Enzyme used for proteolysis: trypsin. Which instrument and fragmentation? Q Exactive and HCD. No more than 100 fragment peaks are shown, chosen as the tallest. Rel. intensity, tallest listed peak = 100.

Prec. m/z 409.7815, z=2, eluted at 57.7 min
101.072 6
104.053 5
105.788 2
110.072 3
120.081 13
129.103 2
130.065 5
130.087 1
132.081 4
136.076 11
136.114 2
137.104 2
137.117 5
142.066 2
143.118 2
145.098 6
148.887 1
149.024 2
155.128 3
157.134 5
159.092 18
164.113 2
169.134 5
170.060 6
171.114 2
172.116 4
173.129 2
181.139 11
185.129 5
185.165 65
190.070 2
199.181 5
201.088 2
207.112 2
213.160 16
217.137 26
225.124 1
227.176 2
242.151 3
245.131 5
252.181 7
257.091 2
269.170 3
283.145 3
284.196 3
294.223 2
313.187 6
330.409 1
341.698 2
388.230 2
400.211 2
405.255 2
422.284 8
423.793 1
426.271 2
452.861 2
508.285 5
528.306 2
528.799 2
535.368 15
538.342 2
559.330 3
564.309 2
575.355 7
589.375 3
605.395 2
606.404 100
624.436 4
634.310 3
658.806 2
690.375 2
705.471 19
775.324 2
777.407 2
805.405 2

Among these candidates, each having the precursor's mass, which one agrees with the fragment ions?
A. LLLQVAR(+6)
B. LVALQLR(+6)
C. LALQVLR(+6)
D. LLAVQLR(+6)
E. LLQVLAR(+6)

B; LVALQLR(+6). Matched ions (b and y): 4 for A, 8 for B, 5 for C, 5 for D and 4 for E.

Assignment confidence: 99%
Fragment ions: 606.404: y5, 185.165: a2, 705.471: y6, 213.160: b2, 535.368: y4, 181.139: y1, 422.284: y3, 313.187: int(ALQ), 101.072: Imm-Q, 185.129: int(AL), 157.134: int(AL-CO), 284.196: b3, 242.151: int(LQ), 589.375: y5-NH3, 164.113: y1-NH3, 143.118: int(VA-CO), 171.114: int(VA), 405.255: y3-NH3, 426.271: int(ALQL), 294.223: y2